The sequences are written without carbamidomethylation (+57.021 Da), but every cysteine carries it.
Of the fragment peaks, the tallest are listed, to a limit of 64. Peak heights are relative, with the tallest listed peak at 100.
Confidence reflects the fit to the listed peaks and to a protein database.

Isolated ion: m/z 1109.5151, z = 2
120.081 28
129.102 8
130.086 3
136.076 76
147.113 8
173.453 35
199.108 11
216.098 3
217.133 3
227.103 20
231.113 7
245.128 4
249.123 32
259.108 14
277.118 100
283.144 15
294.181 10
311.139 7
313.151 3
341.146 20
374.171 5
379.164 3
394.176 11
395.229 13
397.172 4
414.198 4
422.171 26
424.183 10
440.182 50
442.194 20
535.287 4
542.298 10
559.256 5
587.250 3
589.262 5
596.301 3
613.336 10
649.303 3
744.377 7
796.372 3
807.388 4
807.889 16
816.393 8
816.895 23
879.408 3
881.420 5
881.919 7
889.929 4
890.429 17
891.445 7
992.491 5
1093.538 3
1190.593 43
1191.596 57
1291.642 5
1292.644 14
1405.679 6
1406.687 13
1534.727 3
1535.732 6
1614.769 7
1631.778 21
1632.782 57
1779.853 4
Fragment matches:
- y1 +K, 147.113
- y2 +F, 294.181
- y3 +T, 395.229
- y4 +F, 542.298
- y5 +A, 613.336
- y6 +M, 744.377
- y7 +F, 891.445
- y8 +T, 992.491
- y9 +T, 1093.538
- y10 +P, 1190.593
- y11 +T, 1291.642
- y12 +N, 1405.679
- y13 +E, 1534.727
- y14 +P, 1631.778
- y14^2, 816.393
- y15^2 +F, 889.929
- b2 +EF, 277.118
- b3 +Y, 440.182
- b4 +F, 587.250
- y1-H2O, 129.102
- y1-NH3, 130.086
- y14-H2O^2, 807.388
- y15-NH3^2, 881.420
- b2-H2O, 259.108
- b3-H2O, 422.171
- a2, 249.123
- a4, 559.256
- TP internal, 199.108
- NT internal, 216.098
- FP-CO internal, 217.133
- PE internal, 227.103
- FP internal, 245.128
- FY-CO internal, 283.144
- FY internal, 311.139
- NTP internal, 313.151
- PEN internal, 341.146
- FPE internal, 374.171
- NTPT internal, 414.198
- PENT internal, 442.194
- PTTFMA internal, 649.303
- imm F, 120.081
- imm Y, 136.076
- y15-NH3^2 13C, 881.919
- y10 13C, 1191.596
- y13 13C, 1535.732
Sequence: EFYFPENTPTTFMAFTFK (firm)
Error: +1.2 ppm
Matched intensity: 75%
Neutral mass: 2217.016 Da

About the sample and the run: Species listed for the study: Sulfurospirillum multivorans and Sulfurospirillum cavolei NBRC 109482. The sample: material: cells; extract: crude extract, short SDS gel cleanup. Digestion protease: trypsin. The instrument was Orbitrap Fusion, and the fragmentation method was HCD.